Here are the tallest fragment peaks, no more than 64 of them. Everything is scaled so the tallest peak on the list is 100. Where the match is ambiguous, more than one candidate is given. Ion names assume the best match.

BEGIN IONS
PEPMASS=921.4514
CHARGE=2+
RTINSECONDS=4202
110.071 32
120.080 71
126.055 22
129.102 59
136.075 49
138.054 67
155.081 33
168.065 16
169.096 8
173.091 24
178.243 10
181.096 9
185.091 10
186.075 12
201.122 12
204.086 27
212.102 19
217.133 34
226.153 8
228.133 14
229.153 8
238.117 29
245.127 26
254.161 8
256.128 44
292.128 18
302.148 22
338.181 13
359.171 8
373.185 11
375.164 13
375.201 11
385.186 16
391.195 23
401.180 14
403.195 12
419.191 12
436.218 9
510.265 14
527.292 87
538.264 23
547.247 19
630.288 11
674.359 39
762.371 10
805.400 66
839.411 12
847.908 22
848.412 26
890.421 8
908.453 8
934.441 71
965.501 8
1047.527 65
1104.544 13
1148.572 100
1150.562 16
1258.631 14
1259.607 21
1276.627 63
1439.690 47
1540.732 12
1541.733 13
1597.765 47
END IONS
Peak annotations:
- 120.08: immonium F
- 136.08: immonium Y
- 155.08: y2-H2O
- 173.09: y2
- 217.13: a2
- 245.13: b2
- 254.16: internal PR
- 256.13: y3-H2O
- 292.13: internal YQ
- 302.15: b3
- 375.20: a4
- 385.19: b4-H2O
- 403.20: b4
- 419.19: internal PGTY
- 510.27: y5-NH3
- 527.29: y5
- 547.25: internal PGTYQ
- 674.36: y6
- 805.40: y7
- 847.91: y15++
- 848.41: y15++ isotope
- 908.45: b8
- 934.44: y8
- 1047.53: y9
- 1148.57: y10
- 1258.63: y11-H2O
- 1259.61: y11-NH3
- 1276.63: y11
- 1439.69: y12
- 1540.73: y13
- 1541.73: y13 isotope
- 1597.77: y14
Candidates, best first:
  FPGTYQTLEMFPRTPG (confidence 99%)
PTMs: none
Molecular formula: C85H124N20O24S
Theoretical neutral mass: 1840.8818 Da
Bonds covered: 12 of 15
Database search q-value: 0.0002
From protein: Ceruloplasmin (CP, P00450)
Protein's organism: Homo sapiens
Precursor neutral mass: 1840.888 Da
Order not fixed by the main ion series: P12-T14, P15-G16

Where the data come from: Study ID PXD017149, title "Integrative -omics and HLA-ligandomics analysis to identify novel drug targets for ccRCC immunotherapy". Sampled organism(s): Homo sapiens. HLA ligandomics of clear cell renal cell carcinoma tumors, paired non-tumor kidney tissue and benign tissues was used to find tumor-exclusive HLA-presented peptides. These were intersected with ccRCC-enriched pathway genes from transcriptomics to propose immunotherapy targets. Recorded for this sample: material: tumor tissue; clinical group: clear cell renal cell carcinoma; extract: HLA class II peptides (Tü39 and L243 immunoprecipitation). No protease was added before measurement. Setup: LTQ Orbitrap, HCD.